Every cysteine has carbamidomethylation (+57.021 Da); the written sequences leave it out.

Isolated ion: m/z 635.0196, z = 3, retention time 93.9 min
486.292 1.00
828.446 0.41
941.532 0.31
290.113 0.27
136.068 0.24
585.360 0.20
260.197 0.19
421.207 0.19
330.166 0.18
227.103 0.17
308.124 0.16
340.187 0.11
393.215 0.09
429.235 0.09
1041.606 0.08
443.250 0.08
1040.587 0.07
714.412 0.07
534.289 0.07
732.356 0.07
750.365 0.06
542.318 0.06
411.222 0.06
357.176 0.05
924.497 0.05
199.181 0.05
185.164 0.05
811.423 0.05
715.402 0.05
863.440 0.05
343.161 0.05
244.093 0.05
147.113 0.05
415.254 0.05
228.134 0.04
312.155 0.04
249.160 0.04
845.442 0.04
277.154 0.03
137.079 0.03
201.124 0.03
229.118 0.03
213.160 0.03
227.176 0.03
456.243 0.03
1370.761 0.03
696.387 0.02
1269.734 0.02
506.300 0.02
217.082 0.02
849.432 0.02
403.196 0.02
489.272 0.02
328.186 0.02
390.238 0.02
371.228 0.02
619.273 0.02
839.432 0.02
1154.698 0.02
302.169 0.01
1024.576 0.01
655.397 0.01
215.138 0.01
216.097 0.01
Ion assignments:
ion	m/z
y1	147.113
y2	260.197
y4	486.292
y5	585.360
y6	714.412
y7	828.446
y8	941.532
y9	1040.587
b3	308.124
b4	421.207
b5	534.289
b7	750.365
b8	863.440
y3-H2O	371.228
y6-H2O	696.387
y7-NH3	811.423
y8-NH3	924.497
b3-H2O	290.113
b4-H2O	403.196
b7-H2O	732.356
b8-H2O	845.442
a4	393.215
a5	506.300
int. IV-CO	185.164
int. LI-CO	199.181
int. DI-CO	201.124
int. IV	213.160
int. IT	215.138
int. NE-CO	216.097
int. TD	217.082
int. PE	227.103
int. LI	227.176
int. LN	228.134
int. DI	229.118
int. NE	244.093
int. YL-CO	249.160
int. YL	277.154
int. ITD-H2O	312.155
int. DIV	328.186
int. ITD	330.166
int. PEI	340.187
int. NEV	343.161
int. LNE	357.176
int. YLI	390.238
int. TDIV	429.235
int. LITD	443.250
int. VLNE	456.243
Candidate peptides: {"GSYLITDIVLNEVPEIK": "99%"}
Monoisotopic mass: 1902.0350 Da | Precursor error: +1.0 ppm | Backbone bonds with an ion: 12 of 16 | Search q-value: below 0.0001 | Protein: Uncharacterized protein (SMACR_01967, A0A8S8ZPQ4) | Location: 95-111 | Precursor neutral mass: 1902.037 Da

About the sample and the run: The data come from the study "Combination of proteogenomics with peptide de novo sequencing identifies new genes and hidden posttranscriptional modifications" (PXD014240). In terms of species, the sample is from Sordaria macrospora. Proteolysis was carried out with trypsin.